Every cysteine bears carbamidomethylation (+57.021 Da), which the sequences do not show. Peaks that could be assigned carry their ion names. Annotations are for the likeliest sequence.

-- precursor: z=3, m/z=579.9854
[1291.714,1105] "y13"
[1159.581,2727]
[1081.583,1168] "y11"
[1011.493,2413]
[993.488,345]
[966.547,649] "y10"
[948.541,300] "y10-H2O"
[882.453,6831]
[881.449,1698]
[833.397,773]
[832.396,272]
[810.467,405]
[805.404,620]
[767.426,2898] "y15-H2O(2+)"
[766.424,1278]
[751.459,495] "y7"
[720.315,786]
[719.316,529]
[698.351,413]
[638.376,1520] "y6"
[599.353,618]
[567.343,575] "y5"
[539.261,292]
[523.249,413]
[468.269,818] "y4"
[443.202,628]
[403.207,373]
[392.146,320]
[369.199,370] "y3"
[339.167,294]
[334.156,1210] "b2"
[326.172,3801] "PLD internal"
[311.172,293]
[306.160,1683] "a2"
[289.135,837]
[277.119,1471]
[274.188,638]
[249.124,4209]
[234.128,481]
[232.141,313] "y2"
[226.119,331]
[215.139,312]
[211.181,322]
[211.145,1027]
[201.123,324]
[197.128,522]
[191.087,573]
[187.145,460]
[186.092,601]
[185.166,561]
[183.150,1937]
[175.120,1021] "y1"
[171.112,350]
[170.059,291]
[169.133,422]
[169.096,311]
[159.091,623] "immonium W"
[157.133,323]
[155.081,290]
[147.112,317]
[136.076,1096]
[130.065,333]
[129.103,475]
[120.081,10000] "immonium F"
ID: WFLPLDGGTIAVVHGR
Confidence: 99%
Mods: none
Elemental formula: C82H124N22O20
Calculated monoisotopic mass: 1736.9362 Da
Precursor mass error: -1.1 ppm
Intensity explained: 41%
Backbone bonds with an ion: 11 of 15
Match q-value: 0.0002
Taxon: Streptomyces rimosus
Measured neutral mass: 1736.934 Da

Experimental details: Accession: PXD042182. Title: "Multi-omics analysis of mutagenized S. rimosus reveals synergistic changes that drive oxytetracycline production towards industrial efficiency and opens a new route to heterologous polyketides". Species sampled: Streptomyces rimosus subsp. rimosus. Sample conditions: material: cells. Digest: trypsin. Data acquired on Q Exactive HF. Fragment m/z values are singly charged equivalents where a charge could be assigned, and as recorded otherwise.